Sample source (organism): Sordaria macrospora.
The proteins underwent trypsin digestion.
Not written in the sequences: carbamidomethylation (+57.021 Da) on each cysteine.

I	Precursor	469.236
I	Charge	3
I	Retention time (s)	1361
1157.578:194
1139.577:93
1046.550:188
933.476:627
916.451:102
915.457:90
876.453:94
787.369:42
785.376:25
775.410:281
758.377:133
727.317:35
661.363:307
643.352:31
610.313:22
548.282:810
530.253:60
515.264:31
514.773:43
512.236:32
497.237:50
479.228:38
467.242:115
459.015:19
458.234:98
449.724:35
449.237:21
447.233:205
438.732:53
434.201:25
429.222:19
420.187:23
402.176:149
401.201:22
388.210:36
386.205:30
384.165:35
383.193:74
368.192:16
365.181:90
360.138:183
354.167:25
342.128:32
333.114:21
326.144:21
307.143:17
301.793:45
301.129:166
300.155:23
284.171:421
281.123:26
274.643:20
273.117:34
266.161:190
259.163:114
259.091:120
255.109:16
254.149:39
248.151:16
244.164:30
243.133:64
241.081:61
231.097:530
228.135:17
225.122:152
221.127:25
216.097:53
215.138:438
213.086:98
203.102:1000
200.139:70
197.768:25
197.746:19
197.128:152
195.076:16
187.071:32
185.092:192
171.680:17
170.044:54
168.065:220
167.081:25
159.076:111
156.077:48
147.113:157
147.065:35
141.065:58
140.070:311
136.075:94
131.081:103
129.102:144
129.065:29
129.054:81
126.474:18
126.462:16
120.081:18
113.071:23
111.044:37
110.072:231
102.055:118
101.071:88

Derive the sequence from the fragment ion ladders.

Converting the precursor at m/z 469.236 (3+) to neutral mass gives 1404.686 Da.

y series, reading in from the C-terminus, initial value water plus a proton (19.018):
y1 147.113: +128.095 = K
y2 284.171: +137.058 = H
y3 447.233: +163.062 = Y
y4 548.282: +101.049 = T
y5 661.363: +113.081 = L/I
y6 775.410: +114.047 = N
y7 876.453: +101.043 = T
y8 933.476: +57.023 = G
y9 1046.550: +113.074 = L/I
What remains between the final y ion and the whole peptide (MH+)? 359.14 = a gap, left open

The b ions, taken from the N-terminus, build up from a proton (1.007):
b2 231.097: +230.090 = a gap (could be E + T, or M + V, in either order)
b3 360.138: +129.041 = E

From these steps alone: {230.090}ELGTNLTYHK. L is written for L/I.

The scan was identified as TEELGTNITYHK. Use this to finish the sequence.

230.090 = TE (calculated 230.090)
Peptide mass: 1404.689 Da (calculated).

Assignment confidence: 0.99
Marked peaks: a2 = 203.102, y4 = 548.282, y8 = 933.476, b2 = 231.097, internal IT = 215.138, y2 = 284.171, y5 = 661.363, y6 = 775.410, immonium H = 110.072, y3 = 447.233, y10-H2O = 1157.578, y2-H2O = 266.161, y9 = 1046.550, b3 = 360.138, internal YH = 301.129, y1 = 147.113, internal IT-H2O = 197.128, internal EL-H2O = 225.122, internal TYH = 402.176, y1-H2O = 129.102, y6-NH3 = 758.377, internal EE = 259.091, immonium E = 102.055, y8++ = 467.242, internal GT = 159.076, internal GT-CO = 131.081, y8-NH3 = 916.451, b2-H2O = 213.086, y8-H2O++ = 458.234, y7 = 876.453, immonium Y = 136.075, y8-H2O = 915.457, internal NI-CO = 200.139, internal EL = 243.133, internal EE-H2O = 241.081, internal GT-H2O = 141.065, internal TN = 216.097, y7++ = 438.732, y9-H2O++ = 514.773, y6++ = 388.210, b7-H2O = 727.317, internal TYH-H2O = 384.165, internal GTN = 273.117, b3-H2O = 342.128, b5-H2O = 512.236, y5-H2O = 643.352, y9-NH3++ = 515.264, internal LGTN = 386.205, internal ELG = 300.155, internal ELGT = 401.201, y4++ = 274.643, y3-H2O = 429.222, internal NI = 228.135, internal GTN-H2O = 255.109